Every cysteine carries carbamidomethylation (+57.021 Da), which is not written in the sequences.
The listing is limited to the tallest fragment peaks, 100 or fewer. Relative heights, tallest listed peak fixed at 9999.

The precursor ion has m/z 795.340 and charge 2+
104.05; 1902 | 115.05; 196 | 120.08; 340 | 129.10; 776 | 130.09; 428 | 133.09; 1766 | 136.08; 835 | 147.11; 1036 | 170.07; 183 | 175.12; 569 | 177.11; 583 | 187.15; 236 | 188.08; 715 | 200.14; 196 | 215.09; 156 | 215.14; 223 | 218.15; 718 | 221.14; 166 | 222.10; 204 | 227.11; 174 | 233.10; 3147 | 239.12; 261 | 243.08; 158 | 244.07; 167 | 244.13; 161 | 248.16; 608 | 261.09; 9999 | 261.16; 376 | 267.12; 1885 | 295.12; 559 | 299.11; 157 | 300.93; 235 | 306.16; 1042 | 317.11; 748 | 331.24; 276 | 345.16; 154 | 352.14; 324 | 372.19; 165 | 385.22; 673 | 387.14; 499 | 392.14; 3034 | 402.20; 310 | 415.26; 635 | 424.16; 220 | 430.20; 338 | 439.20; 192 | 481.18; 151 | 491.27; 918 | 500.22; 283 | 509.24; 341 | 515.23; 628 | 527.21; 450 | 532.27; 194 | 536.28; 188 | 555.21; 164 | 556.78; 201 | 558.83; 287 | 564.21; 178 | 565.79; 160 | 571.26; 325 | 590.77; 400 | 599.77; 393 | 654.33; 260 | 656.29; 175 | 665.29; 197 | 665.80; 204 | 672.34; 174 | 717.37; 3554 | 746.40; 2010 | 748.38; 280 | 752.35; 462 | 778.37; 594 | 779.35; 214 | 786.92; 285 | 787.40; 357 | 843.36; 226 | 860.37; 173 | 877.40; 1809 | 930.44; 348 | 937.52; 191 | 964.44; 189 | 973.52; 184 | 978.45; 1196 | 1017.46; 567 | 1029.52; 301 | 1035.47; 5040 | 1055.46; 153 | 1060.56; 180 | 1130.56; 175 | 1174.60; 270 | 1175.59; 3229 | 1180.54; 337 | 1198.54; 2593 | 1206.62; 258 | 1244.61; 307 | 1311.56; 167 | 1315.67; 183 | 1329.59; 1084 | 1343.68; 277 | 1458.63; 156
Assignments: {"y_1": 147.11, "y_2": 218.15, "y_3": 331.24, "y_4": 491.27, "y_6": 717.37, "y_7": 877.40, "y_7²⁺": 439.20, "y_8": 978.45, "y_9": 1035.47, "y_10": 1198.54, "y_10²⁺": 599.77, "y_11": 1329.59, "y_11²⁺": 665.29, "y_12": 1458.63, "b_2": 261.09, "b_3": 392.14, "b_4": 555.21, "y_1-H2O": 129.10, "y_1-NH3": 130.09, "y_2-H2O": 200.14, "y_7-H2O²⁺": 430.20, "y_9-H2O": 1017.46, "y_10-H2O": 1180.54, "y_10-H2O²⁺": 590.77, "y_11-H2O": 1311.56, "y_11-H2O²⁺": 656.29, "b_2-H2O": 243.08, "a_2": 233.10, "a_4": 527.21, "internal PE": 227.11, "internal MY-CO": 267.12, "internal MY": 295.12, "internal CLA": 345.16, "internal MYG": 352.14, "internal CPE": 387.14, "internal EMY": 424.16, "internal EMYG": 481.18, "internal PECL": 500.22, "internal PECLA": 571.26, "immonium M": 104.05, "immonium Y": 136.08, "y_11²⁺ 13C": 665.80}
Candidates:
  MEMYGTCPECLAK: 50%
  MEMYGTCPECIAK: 50%
I/L variants: identical fragment masses.

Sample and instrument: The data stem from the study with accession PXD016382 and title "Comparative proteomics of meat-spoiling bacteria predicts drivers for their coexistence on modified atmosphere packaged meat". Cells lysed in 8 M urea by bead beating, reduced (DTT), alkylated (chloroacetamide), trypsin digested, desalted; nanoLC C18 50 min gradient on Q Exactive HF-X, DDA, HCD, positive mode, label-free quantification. Sample conditions: material: bacterial cells; medium: meat simulation medium; time: exponential growth phase. Digestion: trypsin. Instrument and fragmentation method: Q Exactive HF-X, HCD.